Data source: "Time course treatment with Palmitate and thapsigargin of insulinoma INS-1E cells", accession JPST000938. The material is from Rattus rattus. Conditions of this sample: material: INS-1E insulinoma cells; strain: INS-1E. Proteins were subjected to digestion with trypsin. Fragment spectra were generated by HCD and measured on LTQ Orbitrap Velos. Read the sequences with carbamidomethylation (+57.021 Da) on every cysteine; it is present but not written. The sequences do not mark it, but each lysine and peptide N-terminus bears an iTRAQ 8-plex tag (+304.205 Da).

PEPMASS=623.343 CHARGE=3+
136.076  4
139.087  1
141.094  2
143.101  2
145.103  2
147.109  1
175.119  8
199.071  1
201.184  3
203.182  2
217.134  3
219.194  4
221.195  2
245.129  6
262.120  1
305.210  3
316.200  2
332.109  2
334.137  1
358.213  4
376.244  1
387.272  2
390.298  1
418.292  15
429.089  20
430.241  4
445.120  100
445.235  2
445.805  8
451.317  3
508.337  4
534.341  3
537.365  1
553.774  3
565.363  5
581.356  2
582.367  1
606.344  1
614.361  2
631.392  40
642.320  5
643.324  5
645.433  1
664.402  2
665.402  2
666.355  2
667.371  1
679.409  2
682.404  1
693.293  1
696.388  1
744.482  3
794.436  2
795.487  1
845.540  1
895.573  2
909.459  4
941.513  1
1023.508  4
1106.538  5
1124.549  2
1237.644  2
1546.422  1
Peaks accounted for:
y1	175.119
y3	387.272
y4	534.341
y5	631.392
y5++	316.200
y6	744.482
b1	418.292
b2	565.363
b3	679.409
b4	794.436
b5	909.459
b6	1023.508
b7	1124.549
b8	1237.644
y5-NH3	614.361
y11-H2O++	643.324
b7-H2O	1106.538
a1	390.298
a2	537.365
int IPF	358.213
whole tag	305.210
What it could be: {"LFNDDNTIPFIVR": "99%"}
Mods: only the fixed ones
Theoretical neutral mass: 1867.0147 Da
Intensity explained: 36%
Cleavages seen: 11 of 12
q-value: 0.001
Protein match: S1 RNA-binding domain-containing protein 1 (Srbd1, D4A9B0)
Order taken from the database: I11-V12